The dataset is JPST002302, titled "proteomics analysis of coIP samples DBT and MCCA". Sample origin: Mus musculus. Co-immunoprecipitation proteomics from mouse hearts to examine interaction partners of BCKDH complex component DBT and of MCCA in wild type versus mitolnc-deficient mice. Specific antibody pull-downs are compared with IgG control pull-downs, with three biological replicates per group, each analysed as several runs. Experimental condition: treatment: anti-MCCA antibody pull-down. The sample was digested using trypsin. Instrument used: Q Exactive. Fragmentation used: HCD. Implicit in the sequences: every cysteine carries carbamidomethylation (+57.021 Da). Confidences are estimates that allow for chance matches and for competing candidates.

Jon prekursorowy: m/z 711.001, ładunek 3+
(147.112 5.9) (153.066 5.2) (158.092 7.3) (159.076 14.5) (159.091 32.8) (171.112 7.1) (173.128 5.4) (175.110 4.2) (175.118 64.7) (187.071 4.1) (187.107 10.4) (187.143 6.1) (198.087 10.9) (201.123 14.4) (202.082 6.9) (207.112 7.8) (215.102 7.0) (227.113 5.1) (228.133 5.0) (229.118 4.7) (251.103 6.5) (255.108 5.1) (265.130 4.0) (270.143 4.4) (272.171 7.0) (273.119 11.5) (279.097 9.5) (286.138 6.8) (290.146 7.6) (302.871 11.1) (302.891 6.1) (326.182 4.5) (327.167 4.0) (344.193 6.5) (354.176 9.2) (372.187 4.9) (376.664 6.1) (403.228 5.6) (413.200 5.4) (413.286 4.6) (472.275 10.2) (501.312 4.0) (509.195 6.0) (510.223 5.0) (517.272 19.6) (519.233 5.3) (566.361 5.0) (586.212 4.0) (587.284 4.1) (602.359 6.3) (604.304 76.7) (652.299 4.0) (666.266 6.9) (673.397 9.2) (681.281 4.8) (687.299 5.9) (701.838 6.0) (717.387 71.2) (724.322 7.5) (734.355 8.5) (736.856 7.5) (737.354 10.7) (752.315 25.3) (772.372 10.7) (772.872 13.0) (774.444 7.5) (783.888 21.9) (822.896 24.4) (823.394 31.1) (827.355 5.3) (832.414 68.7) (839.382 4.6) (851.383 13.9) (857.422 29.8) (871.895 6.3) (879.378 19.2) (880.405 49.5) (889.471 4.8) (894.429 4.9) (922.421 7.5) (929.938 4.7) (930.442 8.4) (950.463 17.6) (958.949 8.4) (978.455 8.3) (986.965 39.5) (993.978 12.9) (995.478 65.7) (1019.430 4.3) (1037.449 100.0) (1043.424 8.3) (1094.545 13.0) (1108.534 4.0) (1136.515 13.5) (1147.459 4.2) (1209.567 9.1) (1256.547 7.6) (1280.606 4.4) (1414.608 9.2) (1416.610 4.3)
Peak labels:
- y1+, 175.118
- y2+, 290.146
- y3+, 403.228
- y4+, 517.272
- y5+, 604.304
- y6+, 717.387
- y7+, 832.414
- y8+, 995.478
- y9+, 1094.545
- y10+, 1209.567
- y11+, 1280.606
- y16++, 880.405
- y17++, 929.938
- y19++, 986.965
- b2+, 159.076
- b4+, 273.119
- b5+, 372.187
- b6+, 509.195
- b8+, 681.281
- b9+, 752.315
- b10+, 851.383
- b11+, 922.421
- b12+, 1037.449
- b13+, 1136.515
- b15+, 1414.608
- y1-NH3+, 158.092
- y8-NH3+, 978.455
- y16-NH3++, 871.895
- b3-H2O+, 198.087
- b4-H2O+, 255.108
- b5-H2O+, 354.176
- b12-H2O+, 1019.430
- a5+, 344.193
- a9+, 724.322
- a10+, 823.394
- a11+, 894.429
- AV internal, 171.112
- IS-CO internal, 173.128
- AD internal, 187.071
- DV-CO internal, 187.107
- IS internal, 201.123
- SN internal, 202.082
- DV internal, 215.102
- NI internal, 228.133
- DI internal, 229.118
- YD-CO internal, 251.103
- YD internal, 279.097
- VAD internal, 286.138
- y17++ isotope, 930.442
Best hit: GTGGVDTAAVADVYDISNIDR with a sodium ion in place of a proton (+21.982 Da); the site is not settled
Confidence in the match: 90%
Protein match: Creatine kinase S-type, mitochondrial (Ckmt2, Q6P8J7); Location: 355-375; Protein's organism: Mus musculus